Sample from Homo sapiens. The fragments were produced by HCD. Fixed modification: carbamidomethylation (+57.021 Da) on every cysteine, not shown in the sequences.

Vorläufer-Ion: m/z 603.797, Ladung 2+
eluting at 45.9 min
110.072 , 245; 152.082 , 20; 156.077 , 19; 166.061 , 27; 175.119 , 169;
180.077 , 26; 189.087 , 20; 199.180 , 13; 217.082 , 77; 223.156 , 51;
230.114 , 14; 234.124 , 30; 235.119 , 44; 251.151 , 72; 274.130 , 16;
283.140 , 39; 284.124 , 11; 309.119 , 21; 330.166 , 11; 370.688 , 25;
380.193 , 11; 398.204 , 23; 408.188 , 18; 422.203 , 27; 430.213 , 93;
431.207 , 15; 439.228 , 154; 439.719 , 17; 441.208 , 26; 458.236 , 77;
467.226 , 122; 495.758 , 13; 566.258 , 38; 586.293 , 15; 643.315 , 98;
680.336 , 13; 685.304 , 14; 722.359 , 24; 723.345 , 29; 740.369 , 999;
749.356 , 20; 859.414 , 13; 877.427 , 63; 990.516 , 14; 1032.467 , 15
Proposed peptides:
- SEIHPGQPADR, high
Formula: C50H79N17O18
Intensity explained: 89%
From protein: Golgi-associated PDZ and coiled-coil motif-containing protein (GOPC, Q9HD26)
Protein positions: 316-326
Neutral mass: 1205.579 Da
Residues the ladder does not order: S1-E2, P8-D10
Identified fragments:
110.072 , 245 <H immonium>; 152.082 , 20 <unknown>; 156.077 , 19 <unknown>; 166.061 , 27 <unknown>; 175.119 , 169 <y1>;
180.077 , 26 <unknown>; 189.087 , 20 <a2>; 199.180 , 13 <unknown>; 217.082 , 77 <b2>; 223.156 , 51 <int(IH-CO)>;
230.114 , 14 <unknown>; 234.124 , 30 <unknown>; 235.119 , 44 <int(HP)>; 251.151 , 72 <int(IH)>; 274.130 , 16 <unknown>;
283.140 , 39 <int(PGQ)>; 284.124 , 11 <int(PAD)>; 309.119 , 21 <unknown>; 330.166 , 11 <b3>; 370.688 , 25 <y7++>;
380.193 , 11 <int(EIH)>; 398.204 , 23 <unknown>; 408.188 , 18 <unknown>; 422.203 , 27 <unknown>; 430.213 , 93 <y8-H2O++>;
431.207 , 15 <unknown>; 439.228 , 154 <a4>; 439.719 , 17 <unknown>; 441.208 , 26 <y4-NH3>; 458.236 , 77 <y4>;
467.226 , 122 <b4>; 495.758 , 13 <y9++>; 566.258 , 38 <int(PGQPAD)>; 586.293 , 15 <y5>; 643.315 , 98 <y6>;
680.336 , 13 <unknown>; 685.304 , 14 <unknown>; 722.359 , 24 <y7-H2O>; 723.345 , 29 <y7-NH3>; 740.369 , 999 <y7>;
749.356 , 20 <b7>; 859.414 , 13 <y8-H2O>; 877.427 , 63 <y8>; 990.516 , 14 <y9>; 1032.467 , 15 <b10>